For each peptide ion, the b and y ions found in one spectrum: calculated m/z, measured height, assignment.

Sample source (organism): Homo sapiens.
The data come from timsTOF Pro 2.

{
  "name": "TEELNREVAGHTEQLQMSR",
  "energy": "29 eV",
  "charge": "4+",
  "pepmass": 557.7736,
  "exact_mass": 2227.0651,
  "masses": [231.0975, 262.1510, 360.1401, 393.1915, 473.2242, 521.2501, 565.2746, 593.7853, 618.8020, 629.3038, 634.3341, 678.8381, 733.8472, 743.3594, 743.3682, 762.3927, 797.8764, 854.4185, 891.4353, 992.4830, 999.4947, 1129.5419, 1186.5634, 1236.5967],
  "heights": [330, 864, 440, 449, 436, 428, 628, 591, 498, 999, 326, 396, 351, 461, 367, 530, 542, 351, 371, 685, 416, 636, 204, 342],
  "ion": ["b2", "y2", "b3", "y3", "b4", "y4", "y9²⁺", "y10²⁺", "b11²⁺", "y11²⁺", "y5", "y12²⁺", "b13²⁺", "y13²⁺", "b6", "y6", "b14²⁺", "b15²⁺", "y7", "y8", "y17²⁺", "y9", "y10", "b11"]
}

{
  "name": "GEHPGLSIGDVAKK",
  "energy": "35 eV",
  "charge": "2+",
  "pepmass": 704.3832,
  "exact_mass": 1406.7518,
  "masses": [275.2078, 324.1302, 560.3402, 591.2885, 678.3206, 730.4457, 817.4778, 930.5618, 963.4531, 987.5833, 1084.6361, 1133.5586, 1221.6949],
  "heights": [568, 319, 468, 643, 943, 999, 662, 250, 162, 269, 861, 606, 300],
  "ion": ["y2", "b3", "y5", "b6", "b7", "y7", "y8", "y9", "b10", "y10", "y11", "b12", "y12"]
}

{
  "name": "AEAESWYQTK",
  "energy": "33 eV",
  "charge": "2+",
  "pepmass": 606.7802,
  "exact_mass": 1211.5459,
  "masses": [272.1241, 376.2191, 401.1667, 488.1987, 539.2824, 725.3617, 812.3937, 837.3414, 941.4363, 965.4000, 1012.4734, 1066.4476, 1141.5160],
  "heights": [355, 159, 244, 411, 308, 291, 807, 149, 541, 149, 999, 165, 130],
  "ion": ["b3", "y3", "b4", "b5", "y4", "y5", "y6", "b7", "y7", "b8", "y8", "b9", "y9"]
}

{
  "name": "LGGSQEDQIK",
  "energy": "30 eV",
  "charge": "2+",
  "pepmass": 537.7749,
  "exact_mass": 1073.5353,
  "masses": [228.1343, 260.1969, 315.1663, 388.2554, 443.2249, 503.2824, 572.2675, 632.3250, 687.2944, 760.3835, 815.3530, 847.4156, 904.4371, 928.4371, 961.4585],
  "heights": [142, 225, 271, 213, 247, 171, 230, 258, 28, 272, 160, 227, 247, 244, 999],
  "ion": ["b3", "y2", "b4", "y3", "b5", "y4", "b6", "y5", "b7", "y6", "b8", "y7", "y8", "b9", "y9"]
}

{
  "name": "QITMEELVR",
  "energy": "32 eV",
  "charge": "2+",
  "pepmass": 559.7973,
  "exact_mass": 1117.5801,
  "masses": [343.1976, 516.3140, 645.3566, 776.3971, 877.4448, 990.5289],
  "heights": [857, 290, 999, 452, 607, 742],
  "ion": ["b3", "y4", "y5", "y6", "y7", "y8"]
}

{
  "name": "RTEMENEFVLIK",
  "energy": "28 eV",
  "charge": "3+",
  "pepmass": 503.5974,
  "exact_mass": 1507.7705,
  "masses": [260.1969, 373.2809, 381.1660, 387.1987, 445.6873, 472.3493, 518.2391, 568.7557, 619.4178, 647.2817, 748.4603, 761.3246, 862.5033, 890.3672, 991.5459, 1037.4357, 1136.5040, 1249.5881],
  "heights": [534, 591, 562, 999, 579, 886, 683, 530, 449, 736, 437, 501, 392, 615, 380, 332, 174, 226],
  "ion": ["y2", "y3", "b6²⁺", "b3", "b7²⁺", "y4", "b4", "b9²⁺", "y5", "b5", "y6", "b6", "y7", "b7", "y8", "b8", "b9", "b10"]
}

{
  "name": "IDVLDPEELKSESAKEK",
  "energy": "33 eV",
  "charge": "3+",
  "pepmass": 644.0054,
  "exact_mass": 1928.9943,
  "masses": [328.1867, 441.2708, 556.2977, 562.3195, 687.8592, 691.3621, 745.3727, 778.3941, 801.9147, 851.4489, 906.4891, 908.9623, 1489.7380],
  "heights": [792, 476, 453, 433, 999, 624, 574, 718, 472, 468, 191, 632, 133],
  "ion": ["b3", "b4", "b5", "y5", "y12²⁺", "y6", "y13²⁺", "y7", "y14²⁺", "y15²⁺", "y8", "y16²⁺", "y13"]
}

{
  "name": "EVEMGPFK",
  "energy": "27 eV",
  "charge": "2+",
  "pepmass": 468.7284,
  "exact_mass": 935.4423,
  "masses": [294.1812, 391.2340, 448.2554, 579.2960, 708.3385],
  "heights": [556, 978, 667, 525, 999],
  "ion": ["y2", "y3", "y4", "y5", "y6"]
}

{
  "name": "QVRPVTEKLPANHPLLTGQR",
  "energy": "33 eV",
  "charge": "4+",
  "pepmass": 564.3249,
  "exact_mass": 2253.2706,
  "masses": [360.1990, 384.2354, 392.7374, 461.2467, 461.2669, 526.3166, 574.3307, 580.3566, 602.3333, 658.8753, 681.4042, 687.4148, 735.9124, 784.4388, 784.4676, 787.4441, 810.4468, 921.5265, 938.5418, 1106.6066],
  "heights": [205, 352, 412, 221, 563, 503, 486, 329, 999, 500, 37, 298, 566, 533, 546, 580, 365, 355, 238, 228],
  "ion": ["y3", "b3", "y7²⁺", "y4", "y8²⁺", "b9²⁺", "y5", "b5", "y11²⁺", "y12²⁺", "b6", "y6", "b13²⁺", "b14²⁺", "y7", "y14²⁺", "b7", "y8", "b8", "y10"]
}

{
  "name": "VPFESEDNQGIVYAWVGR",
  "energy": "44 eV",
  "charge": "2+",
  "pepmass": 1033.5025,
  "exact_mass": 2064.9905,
  "masses": [331.2088, 473.2395, 517.2881, 588.3253, 689.3141, 751.3886, 850.4570, 918.3840, 1020.5625, 1103.4640, 1377.6909, 1549.7169],
  "heights": [677, 639, 689, 677, 866, 424, 999, 240, 405, 430, 550, 291],
  "ion": ["y3", "b4", "y4", "y5", "b6", "y6", "y7", "b8", "y9", "b10", "y12", "b14"]
}

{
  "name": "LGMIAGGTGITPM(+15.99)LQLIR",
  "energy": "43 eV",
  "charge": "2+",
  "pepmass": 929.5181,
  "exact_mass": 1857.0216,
  "masses": [288.2030, 415.2374, 529.3456, 600.3174, 701.3651, 758.3865, 871.4706, 886.5179, 972.5183, 987.5656, 1100.6497, 1157.6711, 1258.7188],
  "heights": [439, 443, 229, 502, 999, 580, 58, 692, 346, 707, 536, 219, 370],
  "ion": ["y2", "b4", "y4", "b7", "b8", "b9", "b10", "y7", "b11", "y8", "y9", "y10", "y11"]
}

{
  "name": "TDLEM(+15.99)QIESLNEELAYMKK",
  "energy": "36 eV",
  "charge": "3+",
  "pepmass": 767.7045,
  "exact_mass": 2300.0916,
  "masses": [330.1660, 406.2483, 459.2086, 563.2841, 569.3116, 606.2440, 619.8261, 640.3487, 663.3421, 727.8634, 734.3026, 753.4327, 784.4055, 847.3866, 848.4348, 882.4753, 921.9525, 976.4292, 986.4738, 1011.5179, 1043.0157, 1063.4612, 1100.5293, 1125.5609, 1176.5453, 1238.6449, 1325.6770, 1419.6309, 1454.7196],
  "heights": [326, 659, 460, 598, 391, 391, 549, 402, 539, 419, 271, 371, 364, 237, 793, 676, 566, 440, 999, 268, 374, 93, 419, 583, 278, 295, 302, 264, 264],
  "ion": ["b3", "y3", "b4", "y9²⁺", "y4", "b5", "y10²⁺", "y5", "y11²⁺", "y12²⁺", "b6", "y6", "y13²⁺", "b7", "y14²⁺", "y7", "y15²⁺", "b8", "y16²⁺", "y8", "y17²⁺", "b9", "y18²⁺", "y9", "b10", "y10", "y11", "b12", "y12"]
}

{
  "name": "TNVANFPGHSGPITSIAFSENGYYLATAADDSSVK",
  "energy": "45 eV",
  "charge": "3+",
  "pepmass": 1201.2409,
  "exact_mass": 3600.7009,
  "masses": [333.2133, 500.2463, 535.2722, 647.3148, 650.2991, 721.3363, 792.3734, 832.9232, 906.4574, 964.4582, 1077.5422, 1082.5013, 1240.6056, 1405.6747],
  "heights": [999, 624, 337, 955, 281, 487, 612, 568, 687, 593, 487, 649, 62, 269],
  "ion": ["y3", "b5", "y5", "b6", "y6", "y7", "y8", "b17²⁺", "b18²⁺", "y10", "y11", "b11", "y12", "b27²⁺"]
}